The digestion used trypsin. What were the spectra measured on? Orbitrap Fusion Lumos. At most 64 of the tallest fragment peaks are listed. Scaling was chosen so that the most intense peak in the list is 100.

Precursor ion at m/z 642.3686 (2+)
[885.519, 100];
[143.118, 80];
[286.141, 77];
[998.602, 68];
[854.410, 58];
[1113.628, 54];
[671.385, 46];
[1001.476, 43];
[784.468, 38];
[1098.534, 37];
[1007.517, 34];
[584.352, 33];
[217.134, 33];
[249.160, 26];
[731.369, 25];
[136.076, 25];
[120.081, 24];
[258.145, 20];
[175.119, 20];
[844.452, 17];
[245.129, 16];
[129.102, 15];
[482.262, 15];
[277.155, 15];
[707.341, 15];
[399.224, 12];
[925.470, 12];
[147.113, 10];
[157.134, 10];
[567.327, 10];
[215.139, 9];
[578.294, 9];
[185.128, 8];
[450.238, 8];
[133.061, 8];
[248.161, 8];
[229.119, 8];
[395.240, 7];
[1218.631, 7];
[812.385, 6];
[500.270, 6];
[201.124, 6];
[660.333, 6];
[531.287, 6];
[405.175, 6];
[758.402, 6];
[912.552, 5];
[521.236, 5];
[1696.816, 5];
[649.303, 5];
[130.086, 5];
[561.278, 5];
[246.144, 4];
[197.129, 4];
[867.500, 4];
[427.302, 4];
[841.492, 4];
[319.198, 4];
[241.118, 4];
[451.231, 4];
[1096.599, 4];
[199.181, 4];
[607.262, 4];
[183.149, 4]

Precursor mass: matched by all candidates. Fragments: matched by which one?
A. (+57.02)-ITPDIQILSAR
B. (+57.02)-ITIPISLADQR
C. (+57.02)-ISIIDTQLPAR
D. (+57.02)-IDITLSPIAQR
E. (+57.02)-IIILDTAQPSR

Answer: D

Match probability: 0.85
Annotation: 143.118 [a1], 157.134 [internal-IA-CO], 175.119 [y1], 185.128 [internal-IA], 197.129 [internal-IT-H2O], 201.124 [internal-LS], 215.139 [internal-IT], 229.119 [internal-DI], 258.145 [a2], 286.141 [b2], 399.224 [b3], 482.262 [b4-H2O], 500.270 [b4], 567.327 [y5-NH3], 584.352 [y5], 671.385 [y6], 784.468 [y7], 867.500 [y8-H2O], 885.519 [y8], 998.602 [y9], 1096.599 [y10-NH3], 1113.628 [y10]